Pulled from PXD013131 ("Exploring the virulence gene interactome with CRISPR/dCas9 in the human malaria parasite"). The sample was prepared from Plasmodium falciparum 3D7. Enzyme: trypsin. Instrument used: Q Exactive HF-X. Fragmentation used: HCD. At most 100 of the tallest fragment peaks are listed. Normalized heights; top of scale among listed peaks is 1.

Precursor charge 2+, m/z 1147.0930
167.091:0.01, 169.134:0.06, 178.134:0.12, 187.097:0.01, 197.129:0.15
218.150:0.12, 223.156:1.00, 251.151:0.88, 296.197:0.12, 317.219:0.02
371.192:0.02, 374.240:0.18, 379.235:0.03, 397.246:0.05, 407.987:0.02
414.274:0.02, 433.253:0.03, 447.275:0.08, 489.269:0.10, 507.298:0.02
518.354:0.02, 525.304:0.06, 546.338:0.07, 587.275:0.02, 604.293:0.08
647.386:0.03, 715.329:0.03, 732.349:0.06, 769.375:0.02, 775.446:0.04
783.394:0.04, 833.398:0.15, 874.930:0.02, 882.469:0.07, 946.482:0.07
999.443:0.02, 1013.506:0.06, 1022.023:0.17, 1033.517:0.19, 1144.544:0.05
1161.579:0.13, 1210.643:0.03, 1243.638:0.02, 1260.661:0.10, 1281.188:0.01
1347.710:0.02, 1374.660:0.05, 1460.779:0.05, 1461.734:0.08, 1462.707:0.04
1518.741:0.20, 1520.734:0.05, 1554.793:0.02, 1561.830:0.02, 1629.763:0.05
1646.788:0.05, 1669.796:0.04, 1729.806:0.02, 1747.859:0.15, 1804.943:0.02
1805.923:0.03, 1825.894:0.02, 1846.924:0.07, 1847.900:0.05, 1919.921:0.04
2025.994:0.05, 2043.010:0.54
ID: HIPVVTQGSNVQSLTQDDGVAK, 99%
Molecular formula: C97H161N29O35 | Precursor mass error: +0.2 ppm | Backbone bonds with an ion: 17 of 21 | Taxon: Bos taurus | Precursor neutral mass: 2292.171 Da
Ions assigned: 169.134 (internal PV-CO), 197.129 (internal PV), 218.150 (y2), 223.156 (a2), 251.151 (b2), 296.197 (internal PVV), 317.219 (y3), 374.240 (y4), 397.246 (internal PVVT), 447.275 (b4), 489.269 (y5), 525.304 (internal PVVTQ), 546.338 (b5), 587.275 (y6-NH3), 604.293 (y6), 647.386 (b6), 715.329 (y7-NH3), 732.349 (y7), 775.446 (b7), 833.398 (y8), 946.482 (y9), 1013.506 (y20-NH3^2), 1022.023 (y20^2), 1033.517 (y10), 1144.544 (y11-NH3), 1161.579 (y11), 1243.638 (b12-NH3), 1260.661 (b12), 1347.710 (b13), 1374.660 (y13), 1460.779 (b14), 1461.734 (y14), 1518.741 (y15), 1561.830 (b15), 1629.763 (y16-NH3), 1646.788 (y16), 1729.806 (y17-H2O), 1747.859 (y17), 1804.943 (b17), 1846.924 (y18), 1919.921 (b18), 2025.994 (y20-NH3), 2043.010 (y20)